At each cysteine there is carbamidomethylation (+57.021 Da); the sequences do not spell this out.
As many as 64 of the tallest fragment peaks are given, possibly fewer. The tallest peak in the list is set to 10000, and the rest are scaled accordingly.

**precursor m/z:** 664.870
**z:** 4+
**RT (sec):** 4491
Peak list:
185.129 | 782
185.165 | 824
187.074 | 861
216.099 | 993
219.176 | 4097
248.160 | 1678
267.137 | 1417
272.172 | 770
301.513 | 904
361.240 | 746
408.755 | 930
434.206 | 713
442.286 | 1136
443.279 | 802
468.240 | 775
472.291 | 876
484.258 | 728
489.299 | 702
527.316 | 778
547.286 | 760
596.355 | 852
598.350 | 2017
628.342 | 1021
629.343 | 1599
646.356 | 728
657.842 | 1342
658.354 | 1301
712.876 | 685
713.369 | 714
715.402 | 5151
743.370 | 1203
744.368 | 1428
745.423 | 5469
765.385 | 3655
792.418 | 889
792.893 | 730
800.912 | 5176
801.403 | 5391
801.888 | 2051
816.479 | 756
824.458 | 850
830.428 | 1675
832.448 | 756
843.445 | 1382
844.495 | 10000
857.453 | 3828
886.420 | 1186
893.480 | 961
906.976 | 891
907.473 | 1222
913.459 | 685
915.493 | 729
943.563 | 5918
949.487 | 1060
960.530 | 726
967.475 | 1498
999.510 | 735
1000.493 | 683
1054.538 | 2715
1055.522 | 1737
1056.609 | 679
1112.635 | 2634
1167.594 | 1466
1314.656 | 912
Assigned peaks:
ion	m/z
b(2)+	187.074
y(2)+	248.160
y(3)+	361.240
internal ASQF	434.206
b(9)++	472.291
y(4)+	489.299
y(11)++	657.842
y(12)-H2O++	712.876
y(6)+	715.402
b(14)++	745.423
y(13)++	765.385
y(14)++	800.912
y(7)+	830.428
y(15)++	857.453
b(9)+	943.563
y(8)-H2O+	949.487
y(8)+	967.475
y(10)+	1167.594
y(11)+	1314.656
Peptide: GEVVKAFVILASQFLSHDPEQLTK 0.85; alternatively GEVVKAFIVLASQFLSHDPEQLTK 0.15
The order of two neighbouring residues is in doubt.
Mods: none
Chemical formula: C122H194N30O36
Theoretical neutral mass: 2655.4272 Da
Explained intensity: 40%
Organism: Homo sapiens
Neutral mass: 2655.451 Da

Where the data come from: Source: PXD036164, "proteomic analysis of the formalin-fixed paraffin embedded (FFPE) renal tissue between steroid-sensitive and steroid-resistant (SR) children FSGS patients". The specimen is from Homo sapiens. Sample conditions: material: kidney biopsy, formalin-fixed paraffin-embedded; clinical group: focal segmental glomerulosclerosis (children). Digestion enzyme: trypsin. Tandem mass spectra were obtained on Q Exactive HF by means of HCD fragmentation.